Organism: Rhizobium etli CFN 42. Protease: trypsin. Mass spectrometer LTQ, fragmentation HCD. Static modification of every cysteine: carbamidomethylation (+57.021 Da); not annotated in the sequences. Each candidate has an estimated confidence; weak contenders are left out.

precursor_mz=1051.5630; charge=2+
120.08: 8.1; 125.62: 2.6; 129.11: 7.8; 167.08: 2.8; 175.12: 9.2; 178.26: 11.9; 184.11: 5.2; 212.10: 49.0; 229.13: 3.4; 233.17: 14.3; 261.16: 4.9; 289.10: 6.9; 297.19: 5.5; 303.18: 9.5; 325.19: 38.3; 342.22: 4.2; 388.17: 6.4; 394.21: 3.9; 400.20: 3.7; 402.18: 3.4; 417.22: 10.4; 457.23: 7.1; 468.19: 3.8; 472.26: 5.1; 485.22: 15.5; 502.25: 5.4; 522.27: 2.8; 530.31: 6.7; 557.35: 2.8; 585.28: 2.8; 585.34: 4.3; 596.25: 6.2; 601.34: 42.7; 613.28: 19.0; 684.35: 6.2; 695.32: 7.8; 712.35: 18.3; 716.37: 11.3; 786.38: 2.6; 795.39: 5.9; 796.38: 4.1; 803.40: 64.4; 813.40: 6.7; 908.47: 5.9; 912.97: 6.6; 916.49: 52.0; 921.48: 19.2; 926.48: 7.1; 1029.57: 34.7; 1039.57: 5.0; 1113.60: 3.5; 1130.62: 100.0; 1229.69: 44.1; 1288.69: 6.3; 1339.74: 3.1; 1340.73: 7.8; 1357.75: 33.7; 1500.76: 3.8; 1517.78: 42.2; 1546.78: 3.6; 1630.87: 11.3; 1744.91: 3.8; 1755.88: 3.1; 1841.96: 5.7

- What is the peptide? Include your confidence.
  - FLPNLCQVTLISDALNQR (prob. 0.99)

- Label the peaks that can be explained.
  1130.62: y10, 803.40: y7, 916.49: y8, 212.10: internal-PN, 1229.69: y11, 601.34: y5, 1517.78: y13, 325.19: internal-LPN, 1029.57: y9, 1357.75: y12, 921.48: y16(2+), 613.28: internal-PNLCQ, 712.35: internal-PNLCQV, 485.22: internal-PNLC, 233.17: a2, 716.37: y6, 1630.87: y14, 417.22: y3, 303.18: y2, 175.12: y1, 120.08: imm(F), 1340.73: y12-NH3, 289.10: internal-CQ, 530.31: y4, 912.97: y16-NH3(2+), 388.17: internal-NLC, 1841.96: y16, 184.11: internal-PN-CO, 472.26: b4, 261.16: b2, 585.34: b5, 1744.91: y15, 1500.76: y13-NH3, 400.20: y3-NH3, 1113.60: y10-NH3, 402.18: internal-LCQ, 1339.74: y12-H2O, 557.35: a5, 786.38: y7-NH3

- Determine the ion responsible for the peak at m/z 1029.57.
  You are looking at y9 at m/z 1029.57, which corresponds to the last 9 residues (LISDALNQR), charge 1+.

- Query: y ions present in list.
  y1, y2, y3, y4, y5, y6, y7, y8, y9, y10, y11, y12, y13, y14, y15 and y16.